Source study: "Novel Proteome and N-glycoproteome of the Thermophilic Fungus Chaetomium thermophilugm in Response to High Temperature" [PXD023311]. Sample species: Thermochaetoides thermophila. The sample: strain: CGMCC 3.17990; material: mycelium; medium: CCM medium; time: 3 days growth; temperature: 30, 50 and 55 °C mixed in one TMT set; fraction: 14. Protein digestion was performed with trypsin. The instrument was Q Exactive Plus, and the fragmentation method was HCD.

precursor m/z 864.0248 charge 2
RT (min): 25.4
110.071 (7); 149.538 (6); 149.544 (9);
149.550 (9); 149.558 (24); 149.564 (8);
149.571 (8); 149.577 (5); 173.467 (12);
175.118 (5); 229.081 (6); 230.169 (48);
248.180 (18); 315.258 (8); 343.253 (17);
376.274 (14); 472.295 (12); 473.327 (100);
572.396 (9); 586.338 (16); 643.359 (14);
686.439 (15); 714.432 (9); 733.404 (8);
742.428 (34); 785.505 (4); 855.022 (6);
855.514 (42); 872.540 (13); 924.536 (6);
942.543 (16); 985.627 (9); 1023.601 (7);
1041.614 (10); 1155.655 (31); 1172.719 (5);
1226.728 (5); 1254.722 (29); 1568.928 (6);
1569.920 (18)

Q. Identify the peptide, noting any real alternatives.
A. [+229.1629]-LENGVLSVNVPK[+229.1629] [very high]

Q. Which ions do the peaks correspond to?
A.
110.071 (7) [unknown]; 149.538 (6) [unknown]; 149.544 (9) [unknown];
149.550 (9) [unknown]; 149.558 (24) [unknown]; 149.564 (8) [unknown];
149.571 (8) [unknown]; 149.577 (5) [unknown]; 173.467 (12) [unknown];
175.118 (5) [unknown]; 229.081 (6) [unknown]; 230.169 (48) [intact tag];
248.180 (18) [unknown]; 315.258 (8) [a1]; 343.253 (17) [b1];
376.274 (14) [y1]; 472.295 (12) [b2]; 473.327 (100) [y2];
572.396 (9) [y3]; 586.338 (16) [b3]; 643.359 (14) [b4];
686.439 (15) [y4]; 714.432 (9) [a5]; 733.404 (8) [unknown];
742.428 (34) [b5]; 785.505 (4) [y5]; 855.022 (6) [prec-18^2];
855.514 (42) [b6]; 872.540 (13) [y6]; 924.536 (6) [b7-18];
942.543 (16) [b7]; 985.627 (9) [y7]; 1023.601 (7) [b8-18];
1041.614 (10) [b8]; 1155.655 (31) [b9]; 1172.719 (5) [unknown];
1226.728 (5) [a10]; 1254.722 (29) [b10]; 1568.928 (6) [unknown];
1569.920 (18) [unknown]

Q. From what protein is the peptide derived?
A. Putative heat shock protein (CTHT_0021290, G0S8C8, Chaetomium thermophilum), residues 234 to 245.